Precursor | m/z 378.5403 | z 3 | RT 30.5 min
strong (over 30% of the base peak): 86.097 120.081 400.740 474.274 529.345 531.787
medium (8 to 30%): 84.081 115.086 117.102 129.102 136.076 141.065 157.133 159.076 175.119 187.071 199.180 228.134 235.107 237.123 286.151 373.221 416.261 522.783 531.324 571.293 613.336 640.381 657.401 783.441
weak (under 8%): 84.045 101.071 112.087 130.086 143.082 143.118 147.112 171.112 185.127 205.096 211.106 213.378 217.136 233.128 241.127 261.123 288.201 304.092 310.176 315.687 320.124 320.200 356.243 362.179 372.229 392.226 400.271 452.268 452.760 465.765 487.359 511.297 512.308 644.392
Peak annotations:
y_1	175.12
y_3	373.22
y_5²⁺	315.69
y_6²⁺	372.23
y_7²⁺	400.74
y_8²⁺	474.27
y_9²⁺	531.79
b_2	187.07
y_5-NH3	613.34
y_7-NH3	783.44
y_7-NH3²⁺	392.23
y_8-NH3²⁺	465.77
y_9-H2O²⁺	522.78
a_2	159.08
GI-CO internal	143.12
GI internal	171.11
FG internal	205.10
DFG internal	320.12
immonium L/I	86.10
immonium R-NH3	112.09
immonium F	120.08
Candidate: ADFGITRPTR (prob. 50%); else ADFGLTRPTR (prob. 50%)
The I/L forms fit the peaks equally well.

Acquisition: The sample was obtained from Maribacter sp. MAR_2009_72. Conditions of this sample: strain: MAR_2009_72 (DSM 29384); material: cells; medium: HaHa_100V with 0.3 g/L casamino acids; treatment: galactose; dose: 2 g/L; time: harvest at OD600 0.25. Protein cleavage by trypsin. Spectra were recorded on Q Exactive HF using HCD fragmentation.